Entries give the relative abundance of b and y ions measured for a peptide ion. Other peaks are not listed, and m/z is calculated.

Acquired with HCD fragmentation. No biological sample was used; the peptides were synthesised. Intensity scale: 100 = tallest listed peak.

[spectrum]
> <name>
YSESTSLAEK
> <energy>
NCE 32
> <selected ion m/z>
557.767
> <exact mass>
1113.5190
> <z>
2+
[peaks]
147.113 / 16% y1,
251.103 / 54% b2,
276.155 / 14% y2,
324.682 / 3% y6++,
347.193 / 28% y3,
380.145 / 4% b3,
460.277 / 10% y4,
547.309 / 22% y5,
648.356 / 27% y6,
735.388 / 84% y7,
864.431 / 100% y8,
951.463 / 98% y9

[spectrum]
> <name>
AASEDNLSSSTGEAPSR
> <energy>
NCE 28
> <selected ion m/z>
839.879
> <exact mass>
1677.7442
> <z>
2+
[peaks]
143.081 / 8% b2,
175.119 / 15% y1,
359.204 / 51% y3,
430.241 / 38% y4,
616.305 / 22% y6,
701.310 / 15% b7,
717.353 / 17% y7,
804.385 / 27% y8,
891.417 / 48% y9,
978.449 / 100% y10,
1091.533 / 24% y11,
1205.576 / 12% y12,
1320.603 / 18% y13

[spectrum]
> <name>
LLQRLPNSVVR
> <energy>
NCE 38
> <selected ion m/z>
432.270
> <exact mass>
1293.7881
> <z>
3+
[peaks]
175.119 / 56% y1,
227.175 / 7% b2,
256.171 / 4% b4++,
274.187 / 14% y2,
336.195 / 10% y6++,
373.256 / 8% y3,
460.288 / 19% y4,
461.777 / 1% b8++,
470.788 / 16% y8++,
511.335 / 17% b4,
534.817 / 100% y9++,
574.331 / 20% y5,
591.359 / 72% y10++,
624.419 / 3% b5,
671.383 / 70% y6,
784.468 / 29% y7,
835.515 / 1% b7

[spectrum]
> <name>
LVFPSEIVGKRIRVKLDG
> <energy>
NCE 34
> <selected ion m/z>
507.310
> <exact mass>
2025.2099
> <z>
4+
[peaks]
191.066 / 1% y2,
213.160 / 23% b2,
360.228 / 1% b3,
432.245 / 1% y4,
451.961 / 1% y12+++,
494.975 / 1% y13+++,
523.986 / 6% y14+++,
542.851 / 1% y9++,
556.337 / 100% y15+++,
571.362 / 4% y10++,
605.360 / 20% y16+++,
620.896 / 8% y11++,
677.438 / 15% y12++,
741.959 / 19% y13++,
748.459 / 8% b13++,
785.475 / 86% y14++,
800.499 / 1% y7,
834.002 / 51% y15++

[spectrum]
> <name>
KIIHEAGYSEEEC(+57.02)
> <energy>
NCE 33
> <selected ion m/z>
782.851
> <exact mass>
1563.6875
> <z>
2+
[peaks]
179.048 / 100% y1,
242.186 / 3% b2,
308.091 / 10% y2,
355.270 / 5% b3,
437.134 / 2% y3,
456.751 / 3% b8++,
492.329 / 12% b4,
500.267 / 5% b9++,
564.788 / 9% b10++,
621.372 / 9% b5,
629.309 / 9% b11++,
692.409 / 8% b6,
693.830 / 2% b12++,
749.430 / 7% b7,
912.494 / 16% b8,
999.526 / 9% b9,
1128.568 / 14% b10,
1210.432 / 3% y10,
1257.611 / 12% b11,
1386.654 / 6% b12

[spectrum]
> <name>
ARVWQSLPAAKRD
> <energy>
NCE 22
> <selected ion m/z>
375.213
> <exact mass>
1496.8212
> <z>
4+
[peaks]
134.045 / 3% y1,
228.146 / 12% b2,
257.150 / 18% b4++,
280.661 / 2% y5++,
321.180 / 6% b5++,
327.214 / 16% b3,
329.186 / 100% y9+++,
329.188 / 100% y6++,
385.730 / 11% y7++,
418.241 / 2% y3,
429.246 / 65% y8++,
476.269 / 6% y12+++,
489.278 / 6% y4,
493.275 / 16% y9++,
513.293 / 18% b4,
560.315 / 7% y5,
641.352 / 3% b5,
657.368 / 29% y6,
728.384 / 2% b6,
770.452 / 1% y7

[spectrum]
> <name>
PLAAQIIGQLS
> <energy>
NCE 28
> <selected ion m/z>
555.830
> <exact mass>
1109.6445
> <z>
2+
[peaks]
106.050 / 10% y1,
211.144 / 14% b2,
219.134 / 56% y2,
282.181 / 26% b3,
347.193 / 3% y3,
353.218 / 10% b4,
404.214 / 10% y4,
481.277 / 40% b5,
517.298 / 11% y5,
594.361 / 100% b6,
630.382 / 4% y6,
707.445 / 55% b7,
764.466 / 13% b8,
892.525 / 96% b9,
1005.609 / 3% b10

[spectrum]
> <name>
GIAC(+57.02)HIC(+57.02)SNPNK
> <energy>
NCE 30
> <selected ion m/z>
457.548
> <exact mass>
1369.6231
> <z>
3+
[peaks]
147.113 / 15% y1,
171.113 / 28% b2,
242.150 / 2% b3,
261.156 / 8% y2,
358.208 / 29% y3,
472.251 / 4% y4,
485.232 / 59% y8++,
559.283 / 11% y5,
565.247 / 25% y9++,
600.766 / 100% y10++,
719.314 / 35% y6,
832.398 / 30% y7,
969.457 / 21% y8

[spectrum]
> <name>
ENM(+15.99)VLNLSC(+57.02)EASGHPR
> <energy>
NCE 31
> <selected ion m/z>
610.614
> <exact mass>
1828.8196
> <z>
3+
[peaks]
175.119 / 34% y1,
244.093 / 19% b2,
272.172 / 100% y2,
391.128 / 10% b3,
457.201 / 12% y8++,
466.252 / 21% y4,
490.197 / 12% b4,
500.717 / 29% y9++,
557.259 / 26% y10++,
614.280 / 37% y11++,
624.321 / 52% y6,
670.822 / 33% y12++,
717.324 / 12% b6,
720.357 / 15% y13++,
753.364 / 40% y7,
913.394 / 55% y8,
1000.427 / 50% y9,
1113.511 / 12% y10,
1227.553 / 12% y11

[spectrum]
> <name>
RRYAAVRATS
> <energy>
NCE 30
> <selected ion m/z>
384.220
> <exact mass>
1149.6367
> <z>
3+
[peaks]
106.050 / 66% y1,
157.108 / 53% b2++,
207.098 / 26% y2,
238.640 / 18% b3++,
274.159 / 15% b4++,
309.677 / 24% b5++,
313.210 / 6% b2,
359.211 / 50% b6++,
434.236 / 49% y4,
437.262 / 4% b7++,
472.780 / 7% b8++,
497.775 / 7% y9++,
533.304 / 79% y5,
547.310 / 23% b4,
604.341 / 100% y6,
675.378 / 39% y7,
838.442 / 26% y8

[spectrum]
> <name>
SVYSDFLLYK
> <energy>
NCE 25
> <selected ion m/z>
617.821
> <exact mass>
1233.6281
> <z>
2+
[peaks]
147.113 / 4% y1,
187.108 / 53% b2,
310.176 / 11% y2,
350.171 / 7% b3,
423.260 / 7% y3,
437.203 / 1% b4,
524.771 / 29% y8++,
536.344 / 3% y4,
552.230 / 1% b5,
574.305 / 1% y9++,
683.413 / 6% y5,
699.298 / 1% b6,
798.440 / 14% y6,
812.383 / 1% b7,
885.472 / 38% y7,
925.467 / 1% b8,
1048.535 / 100% y8,
1088.530 / 1% b9,
1147.603 / 1% y9

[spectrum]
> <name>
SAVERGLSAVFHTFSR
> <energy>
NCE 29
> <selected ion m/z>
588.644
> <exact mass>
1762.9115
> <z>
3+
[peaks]
159.076 / 13% b2,
175.119 / 19% y1,
258.145 / 6% b3,
262.151 / 9% y2,
324.167 / 64% y5++,
397.701 / 49% y6++,
409.219 / 23% y3,
436.235 / 18% b9++,
447.235 / 14% y7++,
482.754 / 6% y8++,
485.769 / 11% b10++,
510.267 / 100% y4,
526.270 / 7% y9++,
559.304 / 8% b11++,
611.322 / 8% y11++,
627.833 / 32% b12++,
647.326 / 83% y5,
678.357 / 27% b13++,
689.373 / 7% y12++,
713.394 / 10% b7,
794.394 / 56% y6,
795.407 / 25% b15++,
800.426 / 9% b8,
803.428 / 36% y14++,
838.947 / 7% y15++,
871.463 / 63% b9,
893.463 / 19% y7,
964.500 / 6% y8,
970.532 / 70% b10,
1117.600 / 45% b11

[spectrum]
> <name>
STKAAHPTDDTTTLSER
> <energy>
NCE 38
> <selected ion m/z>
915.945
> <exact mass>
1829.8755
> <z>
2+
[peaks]
175.119 / 15% y1,
388.219 / 15% b4,
391.194 / 5% y3,
459.256 / 12% b5,
504.278 / 3% y4,
596.315 / 30% b6,
605.325 / 2% y5,
618.291 / 5% y11++,
686.821 / 4% y12++,
706.373 / 2% y6,
757.858 / 2% y14++,
807.421 / 27% y7,
821.905 / 1% y15++,
922.448 / 19% y8,
1037.475 / 6% y9,
1138.522 / 10% y10,
1235.575 / 100% y11,
1372.634 / 10% y12,
1443.671 / 6% y13,
1514.708 / 2% y14

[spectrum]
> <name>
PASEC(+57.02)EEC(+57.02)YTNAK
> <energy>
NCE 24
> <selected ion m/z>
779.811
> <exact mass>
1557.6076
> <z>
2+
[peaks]
147.113 / 75% y1,
169.097 / 100% b2,
256.129 / 97% b3,
332.193 / 54% y3,
385.172 / 79% b4,
433.241 / 67% y4,
674.245 / 71% b6,
695.766 / 95% y11++,
756.334 / 82% y6,
1174.450 / 98% y9,
1390.525 / 99% y11